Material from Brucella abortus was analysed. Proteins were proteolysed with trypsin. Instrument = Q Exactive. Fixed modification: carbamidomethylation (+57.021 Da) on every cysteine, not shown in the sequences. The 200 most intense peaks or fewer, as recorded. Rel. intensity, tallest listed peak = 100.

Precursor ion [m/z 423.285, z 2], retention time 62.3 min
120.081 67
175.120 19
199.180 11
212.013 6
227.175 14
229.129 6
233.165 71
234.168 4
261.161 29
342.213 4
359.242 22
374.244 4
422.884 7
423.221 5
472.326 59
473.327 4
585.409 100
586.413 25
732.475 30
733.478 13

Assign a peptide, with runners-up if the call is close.
LFILLAR [high]

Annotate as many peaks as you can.
* 175.12 = y1+
* 359.24 = y3+
* 472.33 = y4+
* 585.41 = y5+
* 732.48 = y6+
* 261.16 = b2+
* 374.24 = b3+
* 229.13 = y2-NH3+
* 342.21 = y3-NH3+
* 233.17 = a2+
* 199.18 = int IL-CO
* 227.18 = int IL
* 120.08 = immonium F
* 234.17 = a2+ isotope
* 473.33 = y4+ isotope
* 586.41 = y5+ isotope
* 733.48 = y6+ isotope